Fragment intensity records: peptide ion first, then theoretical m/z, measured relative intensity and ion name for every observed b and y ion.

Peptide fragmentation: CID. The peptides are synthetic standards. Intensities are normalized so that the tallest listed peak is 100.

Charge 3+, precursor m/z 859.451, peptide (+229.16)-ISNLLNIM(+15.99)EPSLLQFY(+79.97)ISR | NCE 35
<pre>
[262.151, 3.0] y2
[343.254, 4.0] b1
[375.235, 9.0] y3
[383.170, 2.0] y5(2+)
[430.286, 2.0] b2
[447.199, 3.0] y6(2+)
[503.742, 7.0] y7(2+)
[544.329, 5.0] b3
[560.284, 4.0] y8(2+)
[603.800, 2.0] y9(2+)
[618.265, 27.0] y4
[652.326, 100.0] y10(2+)
[657.413, 15.0] b4
[716.847, 16.0] y11(2+)
[765.333, 36.0] y5
[770.497, 41.0] b5
[790.365, 31.0] y12(2+)
[846.907, 35.0] y13(2+)
[884.540, 37.0] b6
[893.392, 13.0] y6
[903.928, 10.0] y14(2+)
[960.470, 5.0] y15(2+)
[997.624, 52.0] b7
[1006.476, 46.0] y7
[1017.013, 3.0] y16(2+)
[1074.034, 4.0] y17(2+)
[1117.550, 3.0] y18(2+)
[1119.560, 10.0] y8
[1144.660, 30.0] b8
[1206.592, 7.0] y9
[1273.702, 84.0] b9
[1303.645, 46.0] y10
[1432.687, 7.0] y11
[1457.787, 1.0] b11
[1570.871, 2.0] b12
[1579.723, 5.0] y12
[1683.955, 2.0] b13
[1812.014, 1.0] b14
</pre>

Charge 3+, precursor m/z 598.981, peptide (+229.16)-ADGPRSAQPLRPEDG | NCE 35
<pre>
[301.207, 2.0] b1
[363.708, 3.0] b5(2+)
[392.203, 1.0] y7(2+)
[407.224, 1.0] b6(2+)
[416.234, 39.0] b2
[417.162, 11.0] y4
[442.743, 1.0] b7(2+)
[473.256, 3.0] b3
[506.772, 6.0] b8(2+)
[555.299, 1.0] b9(2+)
[573.263, 2.0] y5
[611.841, 3.0] b10(2+)
[661.844, 2.0] y12(2+)
[690.355, 100.0] y13(2+)
[747.868, 1.0] y14(2+)
[783.400, 11.0] y7
[982.495, 1.0] y9
[1069.527, 2.0] y10
</pre>

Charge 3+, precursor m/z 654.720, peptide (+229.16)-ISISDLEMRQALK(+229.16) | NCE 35
<pre>
[343.254, 5.0] b1
[376.276, 12.0] y1
[422.782, 1.0] y5(2+)
[430.286, 4.0] b2
[488.302, 75.0] y6(2+)
[489.360, 17.0] y2
[543.370, 4.0] b3
[552.823, 1.0] y7(2+)
[560.397, 9.0] y3
[609.366, 100.0] y8(2+)
[630.402, 3.0] b4
[637.852, 9.0] b9(2+)
[688.456, 9.0] y4
[701.882, 1.0] b10(2+)
[710.395, 6.0] y10(2+)
[737.400, 4.0] b11(2+)
[745.429, 47.0] b5
[766.937, 5.0] y11(2+)
[793.942, 4.0] b12(2+)
[810.453, 32.0] y12(2+)
[858.513, 6.0] b6
[987.556, 21.0] b7
[1118.596, 2.0] b8
</pre>